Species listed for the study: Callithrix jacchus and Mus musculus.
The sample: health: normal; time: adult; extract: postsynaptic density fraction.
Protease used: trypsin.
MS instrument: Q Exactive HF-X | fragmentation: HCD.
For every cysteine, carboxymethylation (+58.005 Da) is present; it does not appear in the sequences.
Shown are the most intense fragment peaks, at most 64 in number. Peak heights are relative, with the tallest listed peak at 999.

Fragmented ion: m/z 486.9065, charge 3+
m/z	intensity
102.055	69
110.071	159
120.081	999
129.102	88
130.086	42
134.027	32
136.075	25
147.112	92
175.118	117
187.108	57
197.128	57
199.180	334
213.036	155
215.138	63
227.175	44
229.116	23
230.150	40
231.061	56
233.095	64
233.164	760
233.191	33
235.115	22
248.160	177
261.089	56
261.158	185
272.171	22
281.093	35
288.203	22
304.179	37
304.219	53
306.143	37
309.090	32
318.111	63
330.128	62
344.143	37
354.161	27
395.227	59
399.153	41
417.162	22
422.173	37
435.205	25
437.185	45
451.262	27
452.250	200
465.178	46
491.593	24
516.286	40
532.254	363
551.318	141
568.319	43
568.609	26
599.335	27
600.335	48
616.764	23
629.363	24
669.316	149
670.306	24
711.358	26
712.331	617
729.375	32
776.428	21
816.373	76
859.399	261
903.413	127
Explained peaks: 120.081 -> Imm-F, 532.254 -> y4, 199.180 -> a2, 110.071 -> Imm-H, 669.316 -> y5, 903.413 -> y7, 175.118 -> y1, 816.373 -> y6, 330.128 -> internal DDV, 227.175 -> b2, 344.143 -> internal LDD, 435.205 -> y3, 616.764 -> y10²⁺, 417.162 -> internal DDVS
Peptide: LLDDVSFHPCVR (99%)
Elemental formula: C64H99N17O20S
Calculated mass: 1457.6973 Da
Precursor mass error: +0.3 ppm
Share of listed intensity explained: 37%
Backbone bonds with an ion: 7 of 11
Order not shown by the fragments: D3-V5, C10-V11